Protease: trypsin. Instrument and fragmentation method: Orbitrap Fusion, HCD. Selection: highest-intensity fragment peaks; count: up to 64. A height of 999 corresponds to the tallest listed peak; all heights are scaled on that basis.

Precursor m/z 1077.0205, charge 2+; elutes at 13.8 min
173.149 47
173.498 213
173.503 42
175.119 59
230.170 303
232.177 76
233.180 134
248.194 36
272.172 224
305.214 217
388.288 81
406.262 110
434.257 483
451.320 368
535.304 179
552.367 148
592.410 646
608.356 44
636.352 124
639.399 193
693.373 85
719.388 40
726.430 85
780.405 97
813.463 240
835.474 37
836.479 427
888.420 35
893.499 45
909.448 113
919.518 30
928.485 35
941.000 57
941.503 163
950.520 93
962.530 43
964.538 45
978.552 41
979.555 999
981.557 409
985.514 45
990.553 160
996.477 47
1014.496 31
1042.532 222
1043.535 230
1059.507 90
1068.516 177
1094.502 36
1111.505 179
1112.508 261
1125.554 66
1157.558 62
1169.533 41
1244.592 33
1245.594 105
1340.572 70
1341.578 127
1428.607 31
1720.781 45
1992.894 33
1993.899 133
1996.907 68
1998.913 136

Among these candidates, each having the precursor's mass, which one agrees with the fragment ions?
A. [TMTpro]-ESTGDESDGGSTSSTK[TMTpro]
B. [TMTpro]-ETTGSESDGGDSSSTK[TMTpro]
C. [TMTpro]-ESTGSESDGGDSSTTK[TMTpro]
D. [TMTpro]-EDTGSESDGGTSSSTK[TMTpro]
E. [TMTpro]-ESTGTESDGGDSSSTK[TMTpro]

B; [TMTpro]-ETTGSESDGGDSSSTK[TMTpro].

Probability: 99%
What each peak is:
- 305.214: intact tag
- 406.262: a1
- 434.257: b1
- 451.320: y1
- 535.304: b2
- 552.367: y2
- 608.356: a3
- 636.352: b3
- 639.399: y3
- 693.373: b4
- 726.430: y4
- 780.405: b5
- 813.463: y5
- 909.448: b6
- 928.485: y6
- 985.514: y7
- 996.477: b7
- 1042.532: y8
- 1043.535: y8+i
- 1068.516: precursor-NH3²⁺
- 1111.505: b8
- 1157.558: y9
- 1244.592: y10
- 1340.572: b11